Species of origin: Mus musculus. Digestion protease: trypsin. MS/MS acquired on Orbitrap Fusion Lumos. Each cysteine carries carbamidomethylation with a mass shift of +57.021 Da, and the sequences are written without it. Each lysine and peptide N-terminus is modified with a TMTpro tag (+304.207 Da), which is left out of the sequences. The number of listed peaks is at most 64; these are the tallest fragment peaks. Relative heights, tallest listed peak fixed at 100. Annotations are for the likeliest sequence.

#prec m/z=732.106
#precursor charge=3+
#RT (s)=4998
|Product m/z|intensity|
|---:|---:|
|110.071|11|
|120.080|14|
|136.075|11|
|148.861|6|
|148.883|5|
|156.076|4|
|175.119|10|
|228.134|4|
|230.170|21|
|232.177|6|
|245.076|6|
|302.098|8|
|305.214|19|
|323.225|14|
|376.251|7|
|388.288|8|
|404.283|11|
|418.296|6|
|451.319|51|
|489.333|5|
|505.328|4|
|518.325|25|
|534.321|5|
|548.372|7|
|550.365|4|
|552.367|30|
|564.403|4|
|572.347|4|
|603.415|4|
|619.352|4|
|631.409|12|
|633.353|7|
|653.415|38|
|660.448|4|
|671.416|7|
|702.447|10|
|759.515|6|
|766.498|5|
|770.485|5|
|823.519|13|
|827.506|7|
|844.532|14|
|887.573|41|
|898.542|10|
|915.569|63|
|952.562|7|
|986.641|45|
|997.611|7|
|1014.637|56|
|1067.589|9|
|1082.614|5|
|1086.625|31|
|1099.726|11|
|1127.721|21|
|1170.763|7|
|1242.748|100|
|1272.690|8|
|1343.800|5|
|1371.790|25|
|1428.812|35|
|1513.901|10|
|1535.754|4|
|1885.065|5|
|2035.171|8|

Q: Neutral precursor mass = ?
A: Evaluating 3 × (m/z − 1.00728) gives 2193.296 Da.

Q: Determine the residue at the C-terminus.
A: K, lysine.

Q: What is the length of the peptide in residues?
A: Its length is 15 residues.

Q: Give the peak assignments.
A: [(451.319, "y1 +K"), (552.367, "y2 +T"), (653.415, "y3 +T"), (766.498, "y4 +L"), (823.519, "y5 +G"), (952.562, "y6 +E"), (1067.589, "y7 +D"), (844.532, "b5"), (915.569, "b6 +A"), (1014.637, "b7 +V"), (1127.721, "b8 +I"), (1242.748, "b9 +D"), (1371.790, "b10 +E"), (1428.812, "b11 +G"), (572.347, "b2-NH3"), (671.416, "b3-NH3"), (770.485, "b4-NH3"), (827.506, "b5-NH3"), (898.542, "b6-NH3"), (997.611, "b7-NH3"), (660.448, "a3"), (887.573, "a6"), (986.641, "a7"), (1099.726, "a8"), (1343.800, "a10"), (228.134, "internal-QV"), (245.076, "internal-DE"), (302.098, "internal-DEG"), (305.214, "cleaved tag")]

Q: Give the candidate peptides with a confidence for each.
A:
  RQVVGAVIDEGLTTK (0.99)

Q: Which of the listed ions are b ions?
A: b5, b6, b7, b8, b9, b10 and b11.

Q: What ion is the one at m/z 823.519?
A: m/z 823.519, ion y5, the last 5 residues (GLTTK), charge 1+.